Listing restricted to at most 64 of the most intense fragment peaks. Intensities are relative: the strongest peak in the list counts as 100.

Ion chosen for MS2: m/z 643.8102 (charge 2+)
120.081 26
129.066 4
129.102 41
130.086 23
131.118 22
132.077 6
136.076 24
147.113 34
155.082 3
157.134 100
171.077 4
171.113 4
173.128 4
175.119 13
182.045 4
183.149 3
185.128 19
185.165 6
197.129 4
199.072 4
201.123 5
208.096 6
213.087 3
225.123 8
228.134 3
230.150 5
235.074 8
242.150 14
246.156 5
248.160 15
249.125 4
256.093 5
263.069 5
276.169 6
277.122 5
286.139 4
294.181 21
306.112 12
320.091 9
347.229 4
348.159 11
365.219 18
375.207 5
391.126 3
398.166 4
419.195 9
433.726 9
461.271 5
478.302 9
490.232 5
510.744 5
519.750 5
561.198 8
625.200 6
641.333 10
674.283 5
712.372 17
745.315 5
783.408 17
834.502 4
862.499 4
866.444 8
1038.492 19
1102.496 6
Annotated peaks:
147.113	y1
294.181	y2
365.219	y3
478.302	y4
641.333	y5
712.372	y6
783.408	y7
1102.496	y10
185.128	b2
242.150	b3
129.102	y1-H2O
130.086	y1-NH3
276.169	y2-H2O
461.271	y4-NH3
866.444	y8-CH4SO
1038.492	y10-CH4SO
745.315	b8-CH4SO
157.134	a2
171.113	int IG
235.074	int AM(diox)
249.125	int M(diox)I-CO
263.069	int DM(ox)
277.122	int M(diox)I
286.139	int IGD
306.112	int AAM(diox)
320.091	int GDM(ox)
348.159	int AM(diox)I
391.126	int GDM(ox)A
419.195	int AAM(diox)I
120.081	imm F
Peptide call: AIGDM(ox)AAM(diox)IAFK
How sure: good, 90%
Not ruled out: none
Molecular formula: C55H91N13O18S2; Theoretical neutral mass: 1285.6046 Da; Explained intensity: 68%; Backbone bonds with an ion: 9 of 11; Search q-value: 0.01; Precursor neutral mass: 1285.606 Da; Residues the ladder does not order: A1-I2, D4-M5

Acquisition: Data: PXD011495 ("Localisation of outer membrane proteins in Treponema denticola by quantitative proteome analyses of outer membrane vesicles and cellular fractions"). The sample derives from Treponema denticola ATCC 35405. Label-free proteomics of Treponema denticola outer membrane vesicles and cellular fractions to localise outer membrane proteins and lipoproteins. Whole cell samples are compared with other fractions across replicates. Recorded for this sample: strain: ATCC 35405. Digestion was done with trypsin. Analysis was carried out on Q Exactive.